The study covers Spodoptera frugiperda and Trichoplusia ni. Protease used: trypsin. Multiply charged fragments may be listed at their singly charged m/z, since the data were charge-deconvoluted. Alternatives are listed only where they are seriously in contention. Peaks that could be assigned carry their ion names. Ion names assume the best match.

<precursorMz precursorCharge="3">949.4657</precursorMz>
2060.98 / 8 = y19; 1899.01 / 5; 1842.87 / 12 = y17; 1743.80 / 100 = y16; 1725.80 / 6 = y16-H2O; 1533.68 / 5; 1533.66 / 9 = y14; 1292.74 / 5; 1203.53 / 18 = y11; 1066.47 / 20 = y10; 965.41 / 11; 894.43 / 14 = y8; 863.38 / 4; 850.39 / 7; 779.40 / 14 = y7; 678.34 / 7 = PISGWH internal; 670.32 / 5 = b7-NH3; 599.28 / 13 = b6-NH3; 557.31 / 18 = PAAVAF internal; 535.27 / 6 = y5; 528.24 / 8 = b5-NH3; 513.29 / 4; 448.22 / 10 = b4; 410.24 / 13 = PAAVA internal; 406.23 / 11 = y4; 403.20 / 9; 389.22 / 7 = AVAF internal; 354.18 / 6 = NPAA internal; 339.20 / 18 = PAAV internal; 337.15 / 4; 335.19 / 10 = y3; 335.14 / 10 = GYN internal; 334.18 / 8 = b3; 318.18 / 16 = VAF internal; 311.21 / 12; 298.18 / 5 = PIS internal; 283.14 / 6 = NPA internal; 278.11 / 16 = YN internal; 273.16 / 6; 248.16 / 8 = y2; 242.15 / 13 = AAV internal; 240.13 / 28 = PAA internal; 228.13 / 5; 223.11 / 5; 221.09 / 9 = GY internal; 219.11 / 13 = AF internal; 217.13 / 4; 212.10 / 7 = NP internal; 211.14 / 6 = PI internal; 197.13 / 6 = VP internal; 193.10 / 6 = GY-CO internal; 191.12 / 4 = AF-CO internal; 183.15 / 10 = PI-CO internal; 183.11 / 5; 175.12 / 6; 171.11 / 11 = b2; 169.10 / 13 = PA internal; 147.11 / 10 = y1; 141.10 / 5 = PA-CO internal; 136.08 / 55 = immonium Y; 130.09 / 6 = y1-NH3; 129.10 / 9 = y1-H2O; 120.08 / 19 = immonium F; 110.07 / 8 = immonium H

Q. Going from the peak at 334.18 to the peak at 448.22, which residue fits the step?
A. A residue mass of 114.04, that of asparagine (N), matches the observed gap of 114.04.

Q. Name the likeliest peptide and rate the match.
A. IGYNPAAVAFVPISGWHGDN[Deamidated]MLEASTK
Probability correct: 0.99
Could also be: none found

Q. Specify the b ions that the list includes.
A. b2, b3 and b4.

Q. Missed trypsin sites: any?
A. Missed cleavages: none.